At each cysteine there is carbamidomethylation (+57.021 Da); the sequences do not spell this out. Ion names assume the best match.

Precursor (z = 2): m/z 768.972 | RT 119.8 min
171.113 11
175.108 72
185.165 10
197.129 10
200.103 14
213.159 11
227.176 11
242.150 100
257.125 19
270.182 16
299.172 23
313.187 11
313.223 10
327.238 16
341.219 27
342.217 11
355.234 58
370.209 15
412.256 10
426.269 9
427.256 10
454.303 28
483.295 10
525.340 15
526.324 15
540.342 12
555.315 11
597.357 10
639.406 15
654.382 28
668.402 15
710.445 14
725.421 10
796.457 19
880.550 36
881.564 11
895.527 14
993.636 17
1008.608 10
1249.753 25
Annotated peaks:
int. VA 171.113
y2 175.108
int. LV-CO 185.165
int. AQ 200.103
int. LV 213.159
int. IL 227.176
b3 242.150
int. AQG 257.125
y3-H2O 270.182
int. QGL 299.172
int. LAQ 313.187
a4 327.238
b4 355.234
int. LAQG 370.209
int. LLAQ 426.269
int. AELL 427.256
b5 454.303
b6 525.340
b7 654.382
b9 880.550
b10 993.636
b13 1249.753
Hits:
* GAILVAELLLAQGLVG - secure
Modifications: none | Elemental formula: C71H125N17O20 | Monoisotopic mass: 1535.9287 Da | Share of listed intensity explained: 70% | Cleavages seen: 9 of 15 | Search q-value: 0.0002 | Neutral mass: 1535.929 Da | Order not fixed by the main ion series: G1-I3, A11-G13, V15-G16

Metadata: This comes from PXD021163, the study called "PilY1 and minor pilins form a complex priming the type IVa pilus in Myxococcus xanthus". The origin of the sample is Myxococcus xanthus DK 1622. Experimental condition: strain: DK1622 derivative. The enzyme used for digestion was trypsin. Instrument | Q Exactive.